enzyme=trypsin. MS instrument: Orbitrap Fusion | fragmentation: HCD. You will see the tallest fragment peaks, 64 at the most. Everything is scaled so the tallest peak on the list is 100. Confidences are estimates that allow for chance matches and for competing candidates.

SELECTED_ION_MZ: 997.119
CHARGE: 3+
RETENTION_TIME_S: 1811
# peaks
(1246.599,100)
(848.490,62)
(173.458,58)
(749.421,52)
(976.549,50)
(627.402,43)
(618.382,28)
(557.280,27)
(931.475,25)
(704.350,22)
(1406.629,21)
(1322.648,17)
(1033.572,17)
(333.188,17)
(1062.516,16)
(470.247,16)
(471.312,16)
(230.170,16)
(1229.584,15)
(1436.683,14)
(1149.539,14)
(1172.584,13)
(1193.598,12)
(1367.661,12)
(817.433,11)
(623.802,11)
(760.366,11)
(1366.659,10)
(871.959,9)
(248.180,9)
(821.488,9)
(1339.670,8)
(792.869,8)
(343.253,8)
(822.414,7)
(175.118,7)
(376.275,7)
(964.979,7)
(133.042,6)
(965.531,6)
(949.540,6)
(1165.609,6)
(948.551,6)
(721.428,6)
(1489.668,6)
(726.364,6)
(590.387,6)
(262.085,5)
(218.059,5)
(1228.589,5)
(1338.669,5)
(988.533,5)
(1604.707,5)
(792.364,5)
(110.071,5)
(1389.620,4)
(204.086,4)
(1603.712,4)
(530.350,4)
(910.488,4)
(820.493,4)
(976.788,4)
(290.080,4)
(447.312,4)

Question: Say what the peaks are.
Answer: immonium H = 110.071, immonium C(cam) = 133.042, y1 = 175.118, internal GC(cam) = 218.059, cleaved tag = 230.170, internal NM(ox) = 262.085, internal C(cam)E = 290.080, y3 = 333.188, b1 = 343.253, y4 = 470.247, b2 = 471.312, y5 = 557.280, a3 = 590.387, b3 = 618.382, y11^2+ = 623.802, y6 = 704.350, a4 = 721.428, b4 = 749.421, y7 = 817.433, a5 = 820.493, b5 = 848.490, y8 = 931.475, a6 = 948.551, b6 = 976.549, b7 = 1033.572, y9 = 1062.516, y10 = 1149.539, a8 = 1165.609, b8 = 1193.598, y11-H2O = 1228.589, y11-NH3 = 1229.584, y11 = 1246.599, b9 = 1322.648, y12 = 1406.629, b10 = 1436.683, y13-CH4SO = 1489.668, y14-CH4SO = 1603.712, y14-CH4SO M+1 = 1604.707

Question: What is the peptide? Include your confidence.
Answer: (tmt)-LQFMVQGC(cam)ENM(ox)C(cam)PSMNLFSHGTR
Confidence: confident
Alternative assignments: none close

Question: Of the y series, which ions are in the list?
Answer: y1, y3, y4, y5, y6, y7, y8, y9, y10, y11 and y12.